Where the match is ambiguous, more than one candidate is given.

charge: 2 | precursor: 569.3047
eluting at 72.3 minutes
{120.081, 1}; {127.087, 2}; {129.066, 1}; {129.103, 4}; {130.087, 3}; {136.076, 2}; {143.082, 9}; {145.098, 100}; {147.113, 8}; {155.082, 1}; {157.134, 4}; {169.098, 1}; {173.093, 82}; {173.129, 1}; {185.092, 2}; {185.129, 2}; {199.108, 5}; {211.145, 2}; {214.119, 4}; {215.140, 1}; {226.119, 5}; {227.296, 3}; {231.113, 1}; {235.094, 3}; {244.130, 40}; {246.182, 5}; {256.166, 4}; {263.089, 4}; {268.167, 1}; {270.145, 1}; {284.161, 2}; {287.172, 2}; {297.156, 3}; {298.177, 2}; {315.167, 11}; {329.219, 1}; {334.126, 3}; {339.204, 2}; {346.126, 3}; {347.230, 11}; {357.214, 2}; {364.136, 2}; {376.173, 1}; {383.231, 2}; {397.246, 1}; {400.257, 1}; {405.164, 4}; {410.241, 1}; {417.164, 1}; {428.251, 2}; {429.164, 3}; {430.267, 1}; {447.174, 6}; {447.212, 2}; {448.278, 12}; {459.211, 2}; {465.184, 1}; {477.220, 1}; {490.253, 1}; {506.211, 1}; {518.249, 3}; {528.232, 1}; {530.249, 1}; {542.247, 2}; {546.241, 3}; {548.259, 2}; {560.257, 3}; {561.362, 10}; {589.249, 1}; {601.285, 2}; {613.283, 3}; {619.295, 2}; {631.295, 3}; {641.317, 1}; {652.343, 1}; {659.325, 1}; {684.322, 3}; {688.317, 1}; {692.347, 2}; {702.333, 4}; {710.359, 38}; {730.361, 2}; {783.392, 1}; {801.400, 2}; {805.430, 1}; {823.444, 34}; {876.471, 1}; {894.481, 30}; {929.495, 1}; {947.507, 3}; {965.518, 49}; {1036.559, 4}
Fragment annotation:
ion	m/z
y1 +K	147.113
y2 +V	246.182
y3 +T	347.230
y4 +T	448.278
y5 +L	561.362
y6 +C[Methylthio]	710.359
y7 +L	823.444
y8 +A	894.481
y9 +A	965.518
y10 +A	1036.559
b2 +TA	173.093
b3 +A	244.130
b4 +A	315.167
b5 +L	428.251
y1-H2O	129.103
y1-NH3	130.087
y3-H2O	329.219
y4-H2O	430.267
y6-H2O	692.347
y7-H2O	805.430
y8-H2O	876.471
y9-H2O	947.507
b2-H2O	155.082
b3-H2O	226.119
b4-H2O	297.156
b5-H2O	410.241
a2	145.098
a4	287.172
a5	400.257
int. AA	143.082
int. AL-CO	157.134
int. AL	185.129
int. AAA	214.119
int. LT	215.140
int. LC[Methylthio]-CO	235.094
int. AAL	256.166
int. LC[Methylthio]	263.089
int. ALC[Methylthio]	334.126
int. C[Methylthio]LT-H2O	346.126
int. C[Methylthio]LT	364.136
int. LC[Methylthio]L	376.173
int. AALC[Methylthio]	405.164
int. ALC[Methylthio]L	447.212
int. C[Methylthio]LTT	465.184
int. LC[Methylthio]LT	477.220
Proposed peptides:
#1 TAAALC[Methylthio]LTTVK (very strong)
Modifications: methylthio (MMTS) blocking on C6
Chemical formula: C48H88N12O15S2
Monoisotopic mass: 1136.5934 Da
Bonds covered: 10 of 10
Stretches of unproven order: none

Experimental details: Source organism: Arabidopsis thaliana. Recorded for this sample: strain: Col-0; material: seedlings, 7-day-old; extract: streptavidin pull-down of biotinylated proteins, on-bead trypsin digest. The protein sample was treated with trypsin for digestion. Acquisition: HCD on Orbitrap Exploris 480.